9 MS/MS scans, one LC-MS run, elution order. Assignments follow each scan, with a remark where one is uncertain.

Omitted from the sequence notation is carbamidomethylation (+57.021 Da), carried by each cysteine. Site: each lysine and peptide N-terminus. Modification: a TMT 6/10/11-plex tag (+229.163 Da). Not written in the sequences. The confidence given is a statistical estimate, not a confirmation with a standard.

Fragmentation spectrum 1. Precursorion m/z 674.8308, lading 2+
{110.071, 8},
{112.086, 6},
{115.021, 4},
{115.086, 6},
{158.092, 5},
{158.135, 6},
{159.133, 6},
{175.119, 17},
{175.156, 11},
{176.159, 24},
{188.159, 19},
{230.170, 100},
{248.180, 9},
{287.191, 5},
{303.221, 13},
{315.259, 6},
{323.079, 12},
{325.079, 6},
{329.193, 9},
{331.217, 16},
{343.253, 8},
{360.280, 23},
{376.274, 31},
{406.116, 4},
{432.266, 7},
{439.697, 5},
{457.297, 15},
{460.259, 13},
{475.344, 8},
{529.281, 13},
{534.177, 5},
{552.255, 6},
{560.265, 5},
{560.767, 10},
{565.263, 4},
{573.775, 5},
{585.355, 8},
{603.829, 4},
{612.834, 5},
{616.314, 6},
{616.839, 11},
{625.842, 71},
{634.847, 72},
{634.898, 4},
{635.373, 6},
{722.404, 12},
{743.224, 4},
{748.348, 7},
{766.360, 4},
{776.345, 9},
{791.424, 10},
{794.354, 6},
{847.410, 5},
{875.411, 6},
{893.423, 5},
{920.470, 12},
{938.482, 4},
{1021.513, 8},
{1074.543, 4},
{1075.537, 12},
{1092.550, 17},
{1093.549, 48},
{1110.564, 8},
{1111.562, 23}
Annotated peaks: 230.170 whole tag | 303.221 a1 | 331.217 b1 | 376.274 y1 | 432.266 a2 | 460.259 b2 | 475.344 y2 | 529.281 b3-H3PO4 | 616.314 b4-H3PO4 | 625.842 p-H3PO4++ | 635.373 y3 | 722.404 y4 | 776.345 b5-H3PO4 | 791.424 y5-H3PO4 | 875.411 b6-H3PO4 | 920.470 y6-H3PO4
Peptide: TES[Phospho]SCVK
Estimated confidence: fairly confident, 95%
Lower-ranked matches: -
PTMs: phosphorylation on S3
Elemental formula: C47[13C]8H96N11[15N]2O21PS
Taxon: Homo sapiens
Neutral mass: 1347.647 Da
Residues the ladder does not order: none

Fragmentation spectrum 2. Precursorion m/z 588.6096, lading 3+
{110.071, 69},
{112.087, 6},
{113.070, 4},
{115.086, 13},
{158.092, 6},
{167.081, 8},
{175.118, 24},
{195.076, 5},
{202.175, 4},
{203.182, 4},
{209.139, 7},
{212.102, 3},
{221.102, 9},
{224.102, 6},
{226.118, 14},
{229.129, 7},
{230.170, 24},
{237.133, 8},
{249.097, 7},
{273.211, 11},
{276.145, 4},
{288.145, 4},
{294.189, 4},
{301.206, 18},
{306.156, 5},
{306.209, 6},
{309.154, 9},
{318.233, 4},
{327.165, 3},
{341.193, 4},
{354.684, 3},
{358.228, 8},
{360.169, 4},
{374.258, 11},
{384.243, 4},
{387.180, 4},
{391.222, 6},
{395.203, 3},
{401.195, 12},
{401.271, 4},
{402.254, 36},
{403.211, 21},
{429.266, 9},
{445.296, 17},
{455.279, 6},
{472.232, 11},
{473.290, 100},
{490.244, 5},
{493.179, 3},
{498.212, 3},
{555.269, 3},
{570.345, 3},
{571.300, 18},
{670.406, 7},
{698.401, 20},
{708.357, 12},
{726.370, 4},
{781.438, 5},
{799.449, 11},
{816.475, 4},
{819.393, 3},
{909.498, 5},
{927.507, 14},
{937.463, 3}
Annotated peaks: no ion series assigned
Peptide: unknown
Neutral mass: 1762.807 Da

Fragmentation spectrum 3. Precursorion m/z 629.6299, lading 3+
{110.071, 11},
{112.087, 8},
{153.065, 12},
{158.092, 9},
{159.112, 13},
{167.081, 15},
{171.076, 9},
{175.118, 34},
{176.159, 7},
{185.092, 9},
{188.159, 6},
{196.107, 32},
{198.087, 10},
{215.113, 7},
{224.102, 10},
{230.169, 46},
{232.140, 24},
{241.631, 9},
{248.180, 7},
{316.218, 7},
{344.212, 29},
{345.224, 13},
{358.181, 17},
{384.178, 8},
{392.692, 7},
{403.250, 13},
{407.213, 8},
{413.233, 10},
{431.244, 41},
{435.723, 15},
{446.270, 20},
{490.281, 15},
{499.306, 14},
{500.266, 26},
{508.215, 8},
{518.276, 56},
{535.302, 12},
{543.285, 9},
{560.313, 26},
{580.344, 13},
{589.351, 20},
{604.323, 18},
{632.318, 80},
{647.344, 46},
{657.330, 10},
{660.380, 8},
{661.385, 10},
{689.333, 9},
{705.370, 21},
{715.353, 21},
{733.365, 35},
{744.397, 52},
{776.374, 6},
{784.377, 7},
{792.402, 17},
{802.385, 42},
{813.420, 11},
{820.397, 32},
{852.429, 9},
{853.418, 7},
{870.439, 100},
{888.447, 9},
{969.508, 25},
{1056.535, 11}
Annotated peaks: 112.087 Imm-R-NH3 | 158.092 y1-NH3 | 167.081 PS-H2O internal | 175.118 y1 | 185.092 PS internal | 215.113 y2-NH3 | 230.169 whole tag | 232.140 y2 | 316.218 a1 | 344.212 b1 | 345.224 y3 | 403.250 a2 | 407.213 y8-H3PO4++ | 413.233 b2-H2O | 431.244 b2 | 435.723 y9-H3PO4++ | 446.270 y4 | 490.281 a3 | 500.266 b3-H2O | 518.276 b3 | 543.285 y5-NH3 | 560.313 y5 | 604.323 a4 | 632.318 b4 | 647.344 y6 | 705.370 a5 | 715.353 b5-H2O | 733.365 b5 | 744.397 y7 | 792.402 a6 | 802.385 b6-H2O | 813.420 y8-H3PO4 | 820.397 b6 | 870.439 y9-H3PO4 | 969.508 y10-H3PO4 | 1056.535 y11-H3PO4
Peptide: NSSNTSVGS[Phospho]PSNTIGR
Estimated confidence: confident, 99%
Lower-ranked matches: -
PTMs: phosphorylation on S9
Elemental formula: C69[13C]4H125N23[15N]O32P
Taxon: Homo sapiens
Neutral mass: 1885.868 Da
Residues the ladder does not order: V7-S9

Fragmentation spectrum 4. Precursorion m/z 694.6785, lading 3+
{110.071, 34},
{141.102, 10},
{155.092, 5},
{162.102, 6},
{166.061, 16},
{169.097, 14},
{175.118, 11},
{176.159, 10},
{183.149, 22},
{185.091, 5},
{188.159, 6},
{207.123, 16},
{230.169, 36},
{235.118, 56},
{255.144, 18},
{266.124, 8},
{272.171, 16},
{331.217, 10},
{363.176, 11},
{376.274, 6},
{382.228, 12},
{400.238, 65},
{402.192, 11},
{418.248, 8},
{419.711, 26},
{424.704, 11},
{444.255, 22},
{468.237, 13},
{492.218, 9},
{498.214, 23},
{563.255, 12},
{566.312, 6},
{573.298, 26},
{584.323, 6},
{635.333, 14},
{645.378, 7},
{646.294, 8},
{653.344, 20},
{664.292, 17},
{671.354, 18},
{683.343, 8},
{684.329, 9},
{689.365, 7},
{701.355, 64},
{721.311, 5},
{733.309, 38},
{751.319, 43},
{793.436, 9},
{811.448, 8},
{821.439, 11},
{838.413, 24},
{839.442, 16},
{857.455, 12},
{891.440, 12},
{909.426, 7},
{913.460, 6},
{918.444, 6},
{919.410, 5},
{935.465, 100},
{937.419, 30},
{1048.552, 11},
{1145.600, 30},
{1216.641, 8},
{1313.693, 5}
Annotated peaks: 110.071 Imm-H | 141.102 PA-CO internal | 169.097 PA internal | 175.118 y1 | 185.091 PS internal | 207.123 PH-CO internal | 230.169 whole tag | 235.118 PH internal | 255.144 y2-NH3 | 266.124 HQ internal | 272.171 y2 | 331.217 b1 | 363.176 PHQ internal | 400.238 b2-H3PO4 | 419.711 y7++ | 444.255 y4 | 468.237 y8++ | 492.218 PHQE internal | 498.214 b2 | 563.255 PHQEA internal | 573.298 y5 | 584.323 b4-H3PO4 | 664.292 b4-H2O | 671.354 b5-H3PO4 | 683.343 y6-H2O | 684.329 y6-NH3 | 701.355 y6 | 751.319 b5-H2O | 838.413 y7 | 839.442 b7-H3PO4 | 909.426 a7 | 918.444 y8-NH3 | 919.410 b7-H2O | 935.465 y8 | 937.419 b7 | 1048.552 y9 | 1145.600 y10 | 1216.641 y11 | 1313.693 y12
Peptide: TS[Phospho]PSSPAPLPHQEATPR
Estimated confidence: fairly confident, 95%
Lower-ranked matches: -
PTMs: phosphorylation on S2
Elemental formula: C84[13C]4H142N24[15N]O31P
Taxon: Homo sapiens
Neutral mass: 2081.014 Da
Residues the ladder does not order: P3-S5, A14-T15

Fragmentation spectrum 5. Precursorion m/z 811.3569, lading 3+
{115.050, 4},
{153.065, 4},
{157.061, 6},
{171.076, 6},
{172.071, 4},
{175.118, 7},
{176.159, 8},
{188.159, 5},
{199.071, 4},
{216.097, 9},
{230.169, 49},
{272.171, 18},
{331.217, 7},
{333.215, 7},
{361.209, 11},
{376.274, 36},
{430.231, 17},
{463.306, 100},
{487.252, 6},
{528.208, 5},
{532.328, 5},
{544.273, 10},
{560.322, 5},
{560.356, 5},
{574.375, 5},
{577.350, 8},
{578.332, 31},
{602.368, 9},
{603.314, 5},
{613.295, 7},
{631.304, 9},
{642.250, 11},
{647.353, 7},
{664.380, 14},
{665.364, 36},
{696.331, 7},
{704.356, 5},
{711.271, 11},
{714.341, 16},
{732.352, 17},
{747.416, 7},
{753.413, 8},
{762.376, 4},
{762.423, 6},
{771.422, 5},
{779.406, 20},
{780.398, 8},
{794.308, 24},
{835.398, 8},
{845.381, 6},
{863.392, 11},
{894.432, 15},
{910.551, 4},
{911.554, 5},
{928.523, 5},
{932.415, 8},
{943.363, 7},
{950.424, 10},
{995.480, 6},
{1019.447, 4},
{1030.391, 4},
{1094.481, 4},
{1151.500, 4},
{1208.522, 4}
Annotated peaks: no ion series assigned
Peptide: unknown
Neutral mass: 2431.049 Da

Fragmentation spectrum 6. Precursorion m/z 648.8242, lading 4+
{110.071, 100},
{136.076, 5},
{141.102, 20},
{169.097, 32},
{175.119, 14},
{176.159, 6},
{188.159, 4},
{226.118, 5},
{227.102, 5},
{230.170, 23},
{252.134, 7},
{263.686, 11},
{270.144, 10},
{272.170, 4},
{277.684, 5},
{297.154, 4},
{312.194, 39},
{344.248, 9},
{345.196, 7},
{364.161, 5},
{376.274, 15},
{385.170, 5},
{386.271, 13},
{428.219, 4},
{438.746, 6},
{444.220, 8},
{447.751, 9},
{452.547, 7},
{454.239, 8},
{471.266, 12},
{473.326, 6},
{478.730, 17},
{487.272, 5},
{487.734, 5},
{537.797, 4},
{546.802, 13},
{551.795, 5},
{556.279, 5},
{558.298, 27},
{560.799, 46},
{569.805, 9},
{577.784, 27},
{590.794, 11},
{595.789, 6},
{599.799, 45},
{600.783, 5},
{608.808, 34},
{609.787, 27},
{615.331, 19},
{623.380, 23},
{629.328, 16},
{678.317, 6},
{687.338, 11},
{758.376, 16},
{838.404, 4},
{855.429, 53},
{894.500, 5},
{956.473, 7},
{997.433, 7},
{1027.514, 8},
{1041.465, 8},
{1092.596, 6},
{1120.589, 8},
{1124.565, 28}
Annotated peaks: 110.071 Imm-H | 141.102 PA-CO internal | 169.097 PA internal | 175.119 y1 | 227.102 PE internal | 230.170 whole tag | 252.134 PAT-H2O internal | 270.144 PAT internal | 277.684 b3++ | 297.154 PAQ internal | 312.194 b4-H3PO4++ | 364.161 PEH internal | 385.170 PAES internal | 386.271 b1 | 428.219 y8++ | 444.220 b6-H2O++ | 447.751 b7-H3PO4++ | 452.547 b10+++ | 454.239 y4-NH3 | 471.266 y4 | 487.734 b7-H2O++ | 558.298 y5 | 560.799 b9-H3PO4++ | 600.783 b9-H2O++ | 609.787 b9++ | 623.380 b4-H3PO4 | 629.328 b10-H3PO4++ | 678.317 b10++ | 687.338 y6 | 758.376 y7 | 838.404 y8-NH3 | 855.429 y8 | 894.500 b7-H3PO4 | 956.473 y9 | 1027.514 y10 | 1120.589 b9-H3PO4 | 1124.565 y11
Peptide: RPAS[Phospho]PSSPEHLPATPAESPAQR
Estimated confidence: confident, 98%
Lower-ranked matches: -
PTMs: phosphorylation on S4
Elemental formula: C105[13C]4H176N32[15N]O38P
Taxon: Homo sapiens
Neutral mass: 2591.268 Da
Residues the ladder does not order: P2-A3, S4-E9, P19-Q21

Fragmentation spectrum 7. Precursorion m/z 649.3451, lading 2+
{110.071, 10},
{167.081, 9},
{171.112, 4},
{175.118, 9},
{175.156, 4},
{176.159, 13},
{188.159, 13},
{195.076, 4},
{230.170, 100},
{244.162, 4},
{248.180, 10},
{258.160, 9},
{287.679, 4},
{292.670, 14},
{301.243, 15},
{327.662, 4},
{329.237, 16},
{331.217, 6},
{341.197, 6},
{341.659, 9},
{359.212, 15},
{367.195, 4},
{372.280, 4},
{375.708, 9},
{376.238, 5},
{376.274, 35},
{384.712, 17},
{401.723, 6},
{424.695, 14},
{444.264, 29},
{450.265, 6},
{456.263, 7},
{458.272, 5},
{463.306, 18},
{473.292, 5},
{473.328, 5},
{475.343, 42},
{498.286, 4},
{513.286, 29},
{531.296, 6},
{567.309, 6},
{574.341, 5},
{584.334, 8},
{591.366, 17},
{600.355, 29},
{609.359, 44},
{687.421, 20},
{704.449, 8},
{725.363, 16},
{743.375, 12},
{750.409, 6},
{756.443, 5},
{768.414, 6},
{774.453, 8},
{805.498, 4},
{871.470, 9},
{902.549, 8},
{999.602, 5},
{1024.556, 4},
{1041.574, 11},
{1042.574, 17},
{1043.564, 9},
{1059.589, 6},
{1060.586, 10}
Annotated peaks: 230.170 whole tag | 301.243 a1 | 329.237 b1 | 376.274 y1 | 444.264 b2 | 475.343 y2 | 513.286 b3-H3PO4 | 600.355 p-H3PO4++ | 687.421 y4 | 725.363 b5-H3PO4 | 756.443 y5-H3PO4 | 871.470 y6-H3PO4
Peptide: VDS[Phospho]PDVK
Estimated confidence: fairly confident, 85%
Lower-ranked matches: -
PTMs: phosphorylation on S3
Elemental formula: C48[13C]8H95N10[15N]2O20P
Taxon: Homo sapiens
Neutral mass: 1296.676 Da
Residues the ladder does not order: P4-D5

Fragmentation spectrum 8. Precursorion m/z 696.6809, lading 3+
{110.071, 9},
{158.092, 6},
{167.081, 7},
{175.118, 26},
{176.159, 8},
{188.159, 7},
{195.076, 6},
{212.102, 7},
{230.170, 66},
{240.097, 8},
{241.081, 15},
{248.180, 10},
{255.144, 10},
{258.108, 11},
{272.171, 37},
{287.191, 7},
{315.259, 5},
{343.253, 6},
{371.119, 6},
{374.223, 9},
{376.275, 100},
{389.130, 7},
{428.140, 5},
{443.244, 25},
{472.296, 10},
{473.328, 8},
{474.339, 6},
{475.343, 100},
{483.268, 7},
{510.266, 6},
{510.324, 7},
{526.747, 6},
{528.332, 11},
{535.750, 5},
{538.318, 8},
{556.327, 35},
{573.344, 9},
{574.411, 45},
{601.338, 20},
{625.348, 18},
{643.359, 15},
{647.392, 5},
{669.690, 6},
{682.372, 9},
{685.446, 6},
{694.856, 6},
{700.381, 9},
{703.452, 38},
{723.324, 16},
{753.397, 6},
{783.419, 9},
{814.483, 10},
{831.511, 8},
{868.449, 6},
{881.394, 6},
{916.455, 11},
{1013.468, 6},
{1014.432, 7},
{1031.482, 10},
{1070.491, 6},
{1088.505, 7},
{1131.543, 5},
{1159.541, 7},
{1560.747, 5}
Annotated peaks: 230.170 whole tag | 240.097 QE-H2O internal | 258.108 QE internal | 287.191 b1 | 374.223 b2 | 376.275 y1 | 389.130 GTDD internal | 443.244 b3-H3PO4 | 475.343 y2 | 556.327 b4-H3PO4 | 574.411 y3 | 643.359 b5-H3PO4 | 685.446 y4-H2O | 700.381 b6-H3PO4 | 703.452 y4 | 723.324 b5-H2O | 814.483 y5-NH3 | 831.511 y5 | 881.394 b7-H2O | 916.455 b8-H3PO4 | 1014.432 b8 | 1031.482 b9-H3PO4 | 1088.505 b10-H3PO4 | 1159.541 b11-H3PO4
Peptide: GSS[Phospho]LSGTDDGAQEVVK
Estimated confidence: fairly confident, 95%
Lower-ranked matches: -
PTMs: phosphorylation on S3
Elemental formula: C78[13C]8H145N20[15N]2O35P
Taxon: Homo sapiens
Neutral mass: 2087.021 Da
Residues the ladder does not order: S3-D8, D9-A11

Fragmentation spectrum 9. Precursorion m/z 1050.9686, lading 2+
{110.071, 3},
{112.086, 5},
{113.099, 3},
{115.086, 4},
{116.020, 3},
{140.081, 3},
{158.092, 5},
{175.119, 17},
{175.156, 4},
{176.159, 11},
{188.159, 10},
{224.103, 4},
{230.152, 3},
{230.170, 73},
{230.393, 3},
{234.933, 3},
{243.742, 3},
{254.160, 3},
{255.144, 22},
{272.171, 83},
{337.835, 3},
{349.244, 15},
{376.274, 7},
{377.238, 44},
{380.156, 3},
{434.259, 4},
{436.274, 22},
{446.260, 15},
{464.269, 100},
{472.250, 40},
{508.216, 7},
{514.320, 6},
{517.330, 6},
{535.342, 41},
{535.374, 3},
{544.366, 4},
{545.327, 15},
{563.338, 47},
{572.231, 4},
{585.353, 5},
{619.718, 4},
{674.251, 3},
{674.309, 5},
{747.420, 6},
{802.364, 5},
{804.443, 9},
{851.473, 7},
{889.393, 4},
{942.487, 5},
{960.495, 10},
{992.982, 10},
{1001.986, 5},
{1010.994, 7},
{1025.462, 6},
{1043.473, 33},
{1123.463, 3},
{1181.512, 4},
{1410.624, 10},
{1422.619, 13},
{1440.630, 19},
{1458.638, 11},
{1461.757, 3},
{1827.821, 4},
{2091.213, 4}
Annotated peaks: 112.086 Imm-R-NH3 | 158.092 y1-NH3 | 175.119 y1 | 230.170 whole tag | 254.160 y2-H2O | 255.144 y2-NH3 | 272.171 y2 | 349.244 a1 | 377.238 b1 | 436.274 a2 | 446.260 b2-H2O | 464.269 b2 | 472.250 y4 | 535.342 a3 | 545.327 b3-H2O | 563.338 b3 | 572.231 PGSQSD internal | 674.309 y6 | 747.420 b5 | 802.364 y7 | 804.443 b6 | 889.393 y8 | 960.495 b8-H3PO4 | 1001.986 p-H3PO4++ | 1025.462 y10-H2O | 1043.473 y10 | 1440.630 y15-H3PO4
Peptide: FSVPSGSS[Phospho]PGSQSDAEPR
Estimated confidence: leaning, 75%
Lower-ranked matches: FSVPSGS[Phospho]SPGSQSDAEPR (doubtful, 15%)
Same sequence; the site is what is uncertain.
Taxon: Homo sapiens
Neutral mass: 2099.923 Da

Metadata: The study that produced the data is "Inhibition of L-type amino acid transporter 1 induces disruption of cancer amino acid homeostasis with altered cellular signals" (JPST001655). Source species: Homo sapiens. Sample conditions: material: biliary tract cancer cells; strain: KKU-055; time: 30 min; extract: Fe(III)-IMAC phosphopeptide enrichment. Proteins were subjected to digestion with trypsin. Mass spectrometer used: Q Exactive.